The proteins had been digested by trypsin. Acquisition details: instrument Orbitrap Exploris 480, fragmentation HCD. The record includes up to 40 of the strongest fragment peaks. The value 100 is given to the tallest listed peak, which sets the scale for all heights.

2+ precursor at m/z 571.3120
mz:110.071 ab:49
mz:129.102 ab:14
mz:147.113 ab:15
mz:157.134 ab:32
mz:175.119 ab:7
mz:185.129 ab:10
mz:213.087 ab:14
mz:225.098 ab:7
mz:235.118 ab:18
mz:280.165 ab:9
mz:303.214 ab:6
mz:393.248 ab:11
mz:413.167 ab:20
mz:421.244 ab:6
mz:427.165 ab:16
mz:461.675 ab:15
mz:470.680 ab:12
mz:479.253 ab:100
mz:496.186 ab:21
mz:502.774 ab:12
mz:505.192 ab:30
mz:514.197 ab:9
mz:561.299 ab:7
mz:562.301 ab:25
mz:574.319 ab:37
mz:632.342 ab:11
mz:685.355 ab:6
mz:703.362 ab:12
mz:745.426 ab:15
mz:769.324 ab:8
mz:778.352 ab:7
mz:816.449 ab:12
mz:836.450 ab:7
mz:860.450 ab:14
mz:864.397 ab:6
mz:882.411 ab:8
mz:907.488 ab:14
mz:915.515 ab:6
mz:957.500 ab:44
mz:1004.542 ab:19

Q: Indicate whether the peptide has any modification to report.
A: No.

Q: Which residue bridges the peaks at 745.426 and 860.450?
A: Spacing 115.024 -> aspartate (D), residue mass 115.027.

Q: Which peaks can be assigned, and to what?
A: 479.253 -> y8 2+ | 957.500 -> y8 | 157.134 -> a2 | 745.426 -> y6 | 860.450 -> y7 | 632.342 -> y5 | 185.129 -> b2 | 175.119 -> y1 | 561.299 -> y4 | 303.214 -> y2

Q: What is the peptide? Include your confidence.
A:
1. ALPDLAEEKR, 0.99
Looks chimeric with: HPAEYGNLLK [z=2] - 147.113 -> y1 | 235.118 -> b2 | 769.324 -> b7 | 836.450 -> y7 | 882.411 -> b8 | 907.488 -> y8 | 1004.542 -> y9